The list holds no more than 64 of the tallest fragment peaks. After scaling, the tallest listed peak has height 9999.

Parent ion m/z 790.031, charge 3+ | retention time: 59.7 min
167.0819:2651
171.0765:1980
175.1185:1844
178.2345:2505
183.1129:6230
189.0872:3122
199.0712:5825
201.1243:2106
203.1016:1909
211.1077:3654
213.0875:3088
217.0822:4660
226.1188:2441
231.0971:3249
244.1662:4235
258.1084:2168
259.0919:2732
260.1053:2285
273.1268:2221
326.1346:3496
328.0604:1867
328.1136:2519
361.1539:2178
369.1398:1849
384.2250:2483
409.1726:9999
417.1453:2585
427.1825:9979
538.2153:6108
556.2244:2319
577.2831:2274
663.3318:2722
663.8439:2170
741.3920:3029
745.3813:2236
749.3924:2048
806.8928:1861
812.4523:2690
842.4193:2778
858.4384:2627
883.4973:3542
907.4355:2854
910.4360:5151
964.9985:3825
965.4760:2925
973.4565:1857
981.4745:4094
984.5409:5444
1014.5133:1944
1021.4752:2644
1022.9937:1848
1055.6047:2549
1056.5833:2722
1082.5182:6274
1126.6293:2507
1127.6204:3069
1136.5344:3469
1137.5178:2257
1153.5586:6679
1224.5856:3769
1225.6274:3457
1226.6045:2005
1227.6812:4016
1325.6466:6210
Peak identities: 183.1129 (a2), 189.0872 (internal DT-CO), 199.0712 (internal DT-H2O), 201.1243 (internal VT), 203.1016 (internal TE-CO), 211.1077 (b2), 213.0875 (internal TE-H2O), 217.0822 (internal DT), 231.0971 (internal TE), 244.1662 (y2), 258.1084 (internal EAG), 259.0919 (internal EE), 260.1053 (internal AGM), 326.1346 (b3), 384.2250 (y4-H3PO4), 409.1726 (b4-H2O), 427.1825 (b4), 538.2153 (b5-H2O), 556.2244 (b5), 577.2831 (y11 2+), 663.3318 (y13 2+), 806.8928 (y16 2+), 812.4523 (y8-H3PO4), 842.4193 (y17 2+), 883.4973 (y9-H3PO4), 910.4360 (y8), 981.4745 (y9), 984.5409 (y10-H3PO4), 1082.5182 (y10), 1126.6293 (y12-H3PO4), 1136.5344 (y11-NH3), 1153.5586 (y11), 1224.5856 (y12), 1227.6812 (y13-H3PO4), 1325.6466 (y13)
Leading candidate: [-17.0265]-QVDTEEAGMVTAATASNVKAS[+79.9663]PK, very strong, 99%
PTMs: cyclisation to pyroglutamate on the N-terminus and phosphorylation on S21
Species: Mus musculus
Measured neutral mass: 2367.071 Da
Order taken from the database: Q1-V2, G8-V10, S16-S21, P22-K23

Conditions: Source organism: Mus musculus. Proteolysis was carried out with trypsin. MS/MS on Orbitrap Fusion Lumos, fragmentation by HCD.